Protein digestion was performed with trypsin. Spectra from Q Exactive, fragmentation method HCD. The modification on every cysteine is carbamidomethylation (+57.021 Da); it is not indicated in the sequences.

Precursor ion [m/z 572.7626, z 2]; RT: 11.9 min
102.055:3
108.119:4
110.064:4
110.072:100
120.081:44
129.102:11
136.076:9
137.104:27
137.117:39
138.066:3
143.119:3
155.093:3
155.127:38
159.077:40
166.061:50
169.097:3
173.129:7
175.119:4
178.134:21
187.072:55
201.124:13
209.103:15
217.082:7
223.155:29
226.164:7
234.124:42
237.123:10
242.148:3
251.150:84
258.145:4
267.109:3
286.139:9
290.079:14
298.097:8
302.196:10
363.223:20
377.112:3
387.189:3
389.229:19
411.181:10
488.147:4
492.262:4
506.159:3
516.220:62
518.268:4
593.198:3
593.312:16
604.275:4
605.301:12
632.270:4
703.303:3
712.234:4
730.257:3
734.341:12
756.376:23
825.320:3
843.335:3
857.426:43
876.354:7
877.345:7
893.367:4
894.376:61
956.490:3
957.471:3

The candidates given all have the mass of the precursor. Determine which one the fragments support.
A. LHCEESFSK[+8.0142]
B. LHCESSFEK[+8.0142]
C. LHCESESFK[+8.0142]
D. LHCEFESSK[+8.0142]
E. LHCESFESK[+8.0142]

The answer is LHCESESFK[+8.0142], option C. Matching b and y ions: 8 for A, 8 for B, 11 for C, 7 for D and 8 for E.

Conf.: 99%
Peaks accounted for:
immonium H 110.072
b2 251.150
y8++ 516.220
y7 894.376
immonium F 120.081
y1-H2O 137.117
y1 155.127
a2 223.155
y3 389.229
internal CE 290.079
y6 734.341
y5 605.301
b3 411.181
y2 302.196
internal HC 298.097
internal ES 217.082
y7-NH3 877.345
y4 518.268
b7-H2O 825.320
internal CES 377.112
b7 843.335
internal CESE 506.159
immonium E 102.055